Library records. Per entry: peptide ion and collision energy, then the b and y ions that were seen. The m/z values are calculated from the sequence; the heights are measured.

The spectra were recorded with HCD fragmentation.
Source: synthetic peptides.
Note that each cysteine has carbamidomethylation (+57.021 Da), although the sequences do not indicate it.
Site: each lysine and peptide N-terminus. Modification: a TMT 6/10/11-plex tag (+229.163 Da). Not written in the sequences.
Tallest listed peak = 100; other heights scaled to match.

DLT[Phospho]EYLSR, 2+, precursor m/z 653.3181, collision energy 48
```text
• 175.119|94 [y1]
• 262.151|22 [y2]
• 345.197|100 [b1]
• 375.235|12 [y3]
• 458.281|25 [b2]
• 538.298|32 [y4]
• 667.341|8 [y5]
```

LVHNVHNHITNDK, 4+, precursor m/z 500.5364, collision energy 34
```text
• 290.194|33 [b3++]
• 303.176|4 [y3++]
• 343.254|14 [b1]
• 347.216|67 [b4++]
• 353.700|4 [y4++]
• 376.276|77 [y1]
• 394.223|25 [b8+++]
• 396.750|15 [b5++]
• 431.917|7 [b9+++]
• 442.323|59 [b2]
• 465.280|19 [b6++]
• 465.600|7 [b10+++]
• 491.303|41 [y2]
• 503.614|4 [b11+++]
• 522.301|64 [b7++]
• 535.793|4 [y7++]
• 579.382|21 [b3]
• 590.831|88 [b8++]
• 604.323|18 [y8++]
• 605.346|64 [y3]
• 647.372|7 [b9++]
• 653.857|5 [y9++]
• 693.424|11 [b4]
• 706.393|100 [y4]
• 710.878|10 [y10++]
• 792.493|19 [b5]
• 819.477|8 [y5]
• 929.552|4 [b6]
• 956.536|4 [y6]
• 1043.595|4 [b7]
```

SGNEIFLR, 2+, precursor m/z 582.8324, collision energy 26
```text
• 175.119|100 [y1]
• 288.203|5 [y2]
• 317.202|11 [b1]
• 374.224|4 [b2]
• 435.271|7 [y3]
• 488.267|7 [b3]
• 548.355|55 [y4]
• 617.309|86 [b4]
• 730.393|71 [b5]
• 791.441|5 [y6]
• 848.462|21 [y7]
• 877.462|91 [b6]
• 990.546|66 [b7]
```

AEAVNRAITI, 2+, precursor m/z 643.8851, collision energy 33
```text
• 132.102|3 [y1]
• 233.150|69 [y2]
• 301.207|55 [b1]
• 430.250|62 [b2]
• 435.753|79 [b6++]
• 471.272|31 [b7++]
• 501.287|41 [b3]
• 527.814|100 [b8++]
• 573.372|10 [y5]
• 578.338|79 [b9++]
• 600.355|59 [b4]
• 687.415|14 [y6]
• 714.398|17 [b5]
• 857.520|55 [y8]
• 986.563|45 [y9]
• 1054.621|10 [b8]
```

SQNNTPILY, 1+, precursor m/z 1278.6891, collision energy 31
```text
• 295.165|3 [y2]
• 317.202|7 [b1]
• 445.261|13 [b2]
• 505.302|6 [y4]
• 559.304|19 [b3]
• 606.350|1 [y5]
• 673.347|63 [b4]
• 774.394|100 [b5]
• 871.447|7 [b6]
• 984.531|45 [b7]
• 1097.615|34 [b8]
```

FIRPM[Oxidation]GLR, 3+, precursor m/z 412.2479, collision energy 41
```text
• 175.119|77 [y1]
• 288.203|7 [y2]
• 323.716|23 [b3++]
• 345.224|36 [y3]
• 372.242|7 [b4++]
• 377.239|100 [b1]
• 474.270|3 [b6++]
• 490.323|46 [b2]
• 492.260|2 [y4]
• 589.313|3 [y5]
• 858.498|3 [y7]
```

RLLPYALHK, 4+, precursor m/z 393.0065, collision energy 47
```text
• 193.639|53 [b1++]
• 250.181|22 [b2++]
• 257.171|19 [y2++]
• 306.723|45 [b3++]
• 355.250|50 [b4++]
• 376.276|100 [y1]
• 386.271|23 [b1]
• 436.781|22 [b5++]
• 472.300|3 [b6++]
• 499.355|7 [b2]
• 513.335|20 [y2]
• 612.439|10 [b3]
• 626.419|3 [y3]
• 709.492|6 [b4]
• 872.556|8 [b5]
• 943.593|3 [b6]
```

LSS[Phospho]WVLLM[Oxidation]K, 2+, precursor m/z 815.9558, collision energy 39
```text
• 343.254|100 [b1]
• 376.276|67 [y1]
• 430.286|49 [b2]
• 523.311|12 [y2]
• 636.395|13 [y3]
• 749.479|16 [y4]
• 848.548|4 [y5]
• 882.432|13 [b5]
• 995.516|8 [b6]
• 1034.627|4 [y6]
```

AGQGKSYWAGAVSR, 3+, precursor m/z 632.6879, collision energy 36
```text
• 175.119|100 [y1]
• 262.151|11 [y2]
• 301.207|21 [b1]
• 358.229|11 [b2]
• 450.787|16 [b5++]
• 486.287|16 [b3]
• 489.278|26 [y5]
• 494.303|32 [b6++]
• 560.315|26 [y6]
• 575.835|53 [b7++]
• 668.874|42 [b8++]
• 704.393|37 [b9++]
• 705.888|21 [y11++]
• 732.904|89 [b10++]
• 746.394|37 [y7]
• 768.422|95 [b11++]
• 798.428|53 [y13++]
• 817.956|32 [b12++]
• 861.472|53 [b13++]
• 909.458|11 [y8]
• 996.490|21 [y9]
```

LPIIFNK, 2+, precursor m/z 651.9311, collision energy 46
```text
• 343.254|100 [b1]
• 376.276|49 [y1]
• 440.307|25 [b2]
• 490.319|47 [y2]
• 553.391|23 [b3]
• 637.387|46 [y3]
• 666.475|7 [b4]
• 750.471|20 [y4]
• 813.544|2 [b5]
• 863.555|4 [y5]
• 960.608|10 [y6]
```

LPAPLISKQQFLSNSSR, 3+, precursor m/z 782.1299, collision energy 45
```text
• 175.119|63 [y1]
• 262.151|9 [y2]
• 343.254|100 [b1]
• 349.183|11 [y3]
• 440.307|16 [b2]
• 463.226|8 [y4]
• 511.344|43 [b3]
• 550.258|17 [y5]
• 639.931|4 [b8++]
• 663.342|13 [y6]
• 703.960|5 [b9++]
• 712.396|2 [y10++]
• 721.481|14 [b5]
• 755.912|7 [y11++]
• 767.990|3 [b10++]
• 810.410|16 [y7]
• 812.454|5 [y12++]
• 834.565|2 [b6]
• 917.523|14 [y14++]
• 938.469|14 [y8]
• 953.041|4 [y15++]
• 1066.528|15 [y9]
• 1423.786|3 [y10]
• 1510.818|11 [y11]
```